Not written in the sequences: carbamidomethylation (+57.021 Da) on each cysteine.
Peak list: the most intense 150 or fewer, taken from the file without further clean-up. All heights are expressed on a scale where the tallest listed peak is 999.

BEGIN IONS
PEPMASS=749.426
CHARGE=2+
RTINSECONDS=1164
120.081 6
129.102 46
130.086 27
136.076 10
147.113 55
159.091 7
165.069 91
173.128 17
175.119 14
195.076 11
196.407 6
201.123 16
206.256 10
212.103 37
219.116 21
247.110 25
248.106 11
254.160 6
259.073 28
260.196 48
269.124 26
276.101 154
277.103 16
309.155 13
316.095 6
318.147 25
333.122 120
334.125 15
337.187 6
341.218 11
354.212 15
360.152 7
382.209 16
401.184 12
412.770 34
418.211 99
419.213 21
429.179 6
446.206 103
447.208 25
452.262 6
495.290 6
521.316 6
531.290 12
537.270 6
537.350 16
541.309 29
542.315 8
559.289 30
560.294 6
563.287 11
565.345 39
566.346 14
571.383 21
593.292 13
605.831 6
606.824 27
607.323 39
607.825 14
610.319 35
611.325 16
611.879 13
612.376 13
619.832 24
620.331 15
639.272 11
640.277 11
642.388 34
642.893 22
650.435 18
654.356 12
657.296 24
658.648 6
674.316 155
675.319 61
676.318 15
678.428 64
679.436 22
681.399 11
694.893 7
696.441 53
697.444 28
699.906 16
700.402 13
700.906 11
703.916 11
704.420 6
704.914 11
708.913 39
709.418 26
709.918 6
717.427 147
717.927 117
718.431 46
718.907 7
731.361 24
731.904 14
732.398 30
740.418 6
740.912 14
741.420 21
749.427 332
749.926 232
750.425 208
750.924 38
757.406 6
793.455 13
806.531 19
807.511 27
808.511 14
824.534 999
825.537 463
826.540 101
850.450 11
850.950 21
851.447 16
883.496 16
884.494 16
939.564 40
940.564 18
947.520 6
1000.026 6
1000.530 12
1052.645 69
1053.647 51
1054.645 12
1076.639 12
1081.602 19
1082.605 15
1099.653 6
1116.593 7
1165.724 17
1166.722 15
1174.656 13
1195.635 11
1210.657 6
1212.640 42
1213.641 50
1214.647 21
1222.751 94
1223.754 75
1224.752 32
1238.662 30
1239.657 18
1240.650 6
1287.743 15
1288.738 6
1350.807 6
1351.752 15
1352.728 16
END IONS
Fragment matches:
129.102 y1-H2O
130.086 y1-NH3
147.113 y1
212.103 b2-CH4SO
248.106 a2
254.160 int. PR
259.073 b2-NH3
260.196 y2
269.124 b3-CH4SO
276.101 b2
277.103 b2 isotope
316.095 b3-NH3
333.122 b3
334.125 b3 isotope
382.209 b4-CH4SO
412.770 y7 2+
418.211 a4
419.213 a4 isotope
429.179 b4-NH3
446.206 b4
447.208 b4 isotope
452.262 int. PRPT
495.290 b5-CH4SO
559.289 b5
560.294 b5 isotope
563.287 b10 2+
565.345 int. PRPTI
566.346 int. PRPTI isotope
571.383 y5
610.319 b6-CH4SO
611.325 b6-CH4SO isotope
611.879 y11 2+
612.376 y11 2+ isotope
619.832 b11 2+
620.331 b11 2+ isotope
657.296 b6-NH3
674.316 b6
675.319 b6 isotope
676.318 b6 2nd isotope
678.428 int. PRPTII
679.436 int. PRPTII isotope
717.427 parent-CH4SO 2+
717.927 parent-CH4SO 2+ isotope
718.431 parent-CH4SO 2+ 2nd isotope
740.418 parent-H2O 2+
740.912 parent-NH3 2+
741.420 parent-NH3 2+ isotope
749.427 parent 2+
749.926 parent 2+ isotope
750.425 parent 2+ 2nd isotope
750.924 parent 2+ 3rd isotope
806.531 y7-H2O
807.511 y7-NH3
808.511 y7-NH3 isotope
824.534 y7
825.537 y7 isotope
826.540 y7 2nd isotope
939.564 y8
940.564 y8 isotope
1052.645 y9
1053.647 y9 isotope
1054.645 y9 2nd isotope
1165.724 y10
1166.722 y10 isotope
1174.656 b11-CH4SO
1210.657 a11
1222.751 y11
1223.754 y11 isotope
1224.752 y11 2nd isotope
1238.662 b11
1239.657 b11 isotope
1240.650 b11 2nd isotope
1287.743 b12-CH4SO
1288.738 b12-CH4SO isotope
1350.807 y12
Suggested sequence: M[+15.9949]QGILDPRPTIIK [high, 99%]
Mods: oxidation on M1; Bonds covered: 10 of 12; Protein: Gephyrin (GPHN, Q9NQX3); Location: 646-658; Organism: Homo sapiens; Measured neutral mass: 1496.837 Da; Order not shown by the fragments: P7-R8, P9-T10

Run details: Material from Homo sapiens was analysed. The sample: run type: fraction series; strain: HEK293; material: cells; fraction: 19. The sample was digested using trypsin. The spectra were recorded with HCD fragmentation.